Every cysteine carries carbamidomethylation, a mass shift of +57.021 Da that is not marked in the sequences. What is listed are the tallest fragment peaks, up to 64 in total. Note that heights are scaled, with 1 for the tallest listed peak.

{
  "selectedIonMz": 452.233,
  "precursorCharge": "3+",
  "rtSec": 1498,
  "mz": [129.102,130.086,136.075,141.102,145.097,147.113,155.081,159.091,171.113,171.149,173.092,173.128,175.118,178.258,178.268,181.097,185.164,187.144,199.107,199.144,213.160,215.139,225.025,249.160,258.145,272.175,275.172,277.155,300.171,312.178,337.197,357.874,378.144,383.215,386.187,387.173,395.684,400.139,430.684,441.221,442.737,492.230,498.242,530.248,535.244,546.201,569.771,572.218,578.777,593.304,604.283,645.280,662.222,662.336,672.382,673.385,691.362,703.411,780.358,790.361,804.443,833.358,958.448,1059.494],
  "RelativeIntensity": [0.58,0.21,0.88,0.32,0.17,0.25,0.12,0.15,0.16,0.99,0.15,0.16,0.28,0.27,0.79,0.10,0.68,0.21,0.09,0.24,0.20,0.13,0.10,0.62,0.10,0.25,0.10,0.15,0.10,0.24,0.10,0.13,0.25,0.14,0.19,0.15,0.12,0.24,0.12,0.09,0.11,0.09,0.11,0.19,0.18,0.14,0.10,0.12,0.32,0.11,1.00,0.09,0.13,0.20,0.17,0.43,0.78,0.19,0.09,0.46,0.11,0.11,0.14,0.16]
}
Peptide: VVPTTDHIDTEK
Conf.: probable
Modifications: none; Theoretical neutral mass: 1353.6776 Da; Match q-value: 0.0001; Source protein: TIP41-like protein (TIPRL, A0A096N0J9); Observed mass: 1353.677 Da; Order not fixed by the main ion series: T5-I8, D9-E11
Fragment matches: {"y1-H2O": 129.102, "y1-NH3": 130.086, "y1": 147.113, "a2": 171.149, "b2": 199.144, "y2-H2O": 258.145, "y10+++": 386.187, "y4": 492.230, "y9++": 530.248, "y10-H2O++": 569.771, "y10++": 578.777, "y8": 958.448, "y9": 1059.494}
Probably co-isolated: YLATASTM[+15.9949]DHAR, 3+, precursor 451.55. Ions: y1 175.118, b2 277.155, y3 383.215, y4 498.242, y5 645.280, y7 833.358

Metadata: The peptides come from proteins digested with trypsin. Spectra were acquired by HCD fragmentation; the instrument was Orbitrap Fusion Lumos.